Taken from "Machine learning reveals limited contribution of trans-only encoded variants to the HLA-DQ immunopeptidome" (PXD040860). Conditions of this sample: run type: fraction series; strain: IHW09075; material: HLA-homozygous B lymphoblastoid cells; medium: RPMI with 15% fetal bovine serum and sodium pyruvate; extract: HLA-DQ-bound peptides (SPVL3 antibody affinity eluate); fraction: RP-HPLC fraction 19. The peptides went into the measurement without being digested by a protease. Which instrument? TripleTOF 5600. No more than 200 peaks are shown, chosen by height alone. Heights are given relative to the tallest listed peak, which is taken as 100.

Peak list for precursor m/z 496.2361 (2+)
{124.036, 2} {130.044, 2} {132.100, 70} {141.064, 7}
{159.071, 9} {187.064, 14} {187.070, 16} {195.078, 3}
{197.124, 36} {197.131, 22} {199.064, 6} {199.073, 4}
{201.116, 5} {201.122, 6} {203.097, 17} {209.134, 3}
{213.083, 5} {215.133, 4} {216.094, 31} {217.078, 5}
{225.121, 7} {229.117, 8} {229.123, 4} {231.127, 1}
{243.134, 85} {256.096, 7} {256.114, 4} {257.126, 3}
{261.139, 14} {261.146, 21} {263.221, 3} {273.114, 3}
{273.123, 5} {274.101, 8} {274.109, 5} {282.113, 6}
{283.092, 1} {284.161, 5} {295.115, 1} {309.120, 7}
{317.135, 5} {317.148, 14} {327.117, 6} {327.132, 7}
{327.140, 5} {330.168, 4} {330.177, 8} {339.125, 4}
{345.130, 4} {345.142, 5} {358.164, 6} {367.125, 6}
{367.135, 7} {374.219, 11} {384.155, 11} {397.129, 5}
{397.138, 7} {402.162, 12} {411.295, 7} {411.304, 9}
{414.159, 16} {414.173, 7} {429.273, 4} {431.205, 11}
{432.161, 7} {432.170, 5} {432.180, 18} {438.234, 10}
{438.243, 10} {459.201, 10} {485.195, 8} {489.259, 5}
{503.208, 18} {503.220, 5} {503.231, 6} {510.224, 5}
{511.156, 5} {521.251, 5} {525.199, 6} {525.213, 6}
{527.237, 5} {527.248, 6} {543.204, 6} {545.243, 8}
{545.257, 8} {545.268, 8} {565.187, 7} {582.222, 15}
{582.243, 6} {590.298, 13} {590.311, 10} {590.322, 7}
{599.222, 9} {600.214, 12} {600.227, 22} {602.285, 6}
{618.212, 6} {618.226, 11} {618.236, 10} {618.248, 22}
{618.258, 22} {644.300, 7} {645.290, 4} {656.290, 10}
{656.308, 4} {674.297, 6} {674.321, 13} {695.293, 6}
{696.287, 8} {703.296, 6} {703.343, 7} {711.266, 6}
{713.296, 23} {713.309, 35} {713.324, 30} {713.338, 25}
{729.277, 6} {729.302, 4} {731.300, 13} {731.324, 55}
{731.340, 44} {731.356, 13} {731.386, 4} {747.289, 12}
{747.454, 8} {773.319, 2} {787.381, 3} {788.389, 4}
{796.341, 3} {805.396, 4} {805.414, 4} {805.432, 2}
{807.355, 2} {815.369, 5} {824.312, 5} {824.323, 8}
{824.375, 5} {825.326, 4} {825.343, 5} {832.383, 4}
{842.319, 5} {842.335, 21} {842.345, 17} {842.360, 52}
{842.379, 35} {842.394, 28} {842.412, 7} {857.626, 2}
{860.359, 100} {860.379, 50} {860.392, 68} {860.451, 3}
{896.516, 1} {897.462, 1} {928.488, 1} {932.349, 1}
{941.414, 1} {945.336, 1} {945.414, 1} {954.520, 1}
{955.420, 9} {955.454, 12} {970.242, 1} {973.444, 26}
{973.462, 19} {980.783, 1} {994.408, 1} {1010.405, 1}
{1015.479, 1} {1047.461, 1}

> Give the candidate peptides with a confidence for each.
1) GESQTDIEI (confidence 0.99)

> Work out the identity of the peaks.
132.100 y1 | 159.071 a2 | 187.070 b2 | 243.134 y2-H2O | 256.096 b3-H2O | 261.146 y2 | 274.101 b3 | 317.148 int(SQT) | 327.132 int(ESQ-H2O) | 330.168 int(TDI) | 345.142 int(ESQ) | 358.164 int(DIE) | 374.219 y3 | 384.155 b4-H2O | 402.162 b4 | 432.170 int(SQTD) | 459.201 int(TDIE) | 485.195 b5-H2O | 489.259 y4 | 503.208 b5 | 590.298 y5 | 600.227 b6-H2O | 618.236 b6 | 713.309 b7-H2O | 731.324 b7 | 787.381 y7-H2O | 805.396 y7 | 842.360 b8-H2O | 860.359 b8

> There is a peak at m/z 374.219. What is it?
Peak at m/z 374.219, assigned y3: the last 3 residues (IEI), charge 1+.

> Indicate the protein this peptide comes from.
T-complex protein 1 subunit gamma (CCT3, P49368), residues 250 to 258.

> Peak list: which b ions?
b2, b3, b4, b5, b6, b7 and b8.

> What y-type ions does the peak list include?
y1, y2, y3, y4, y5 and y7.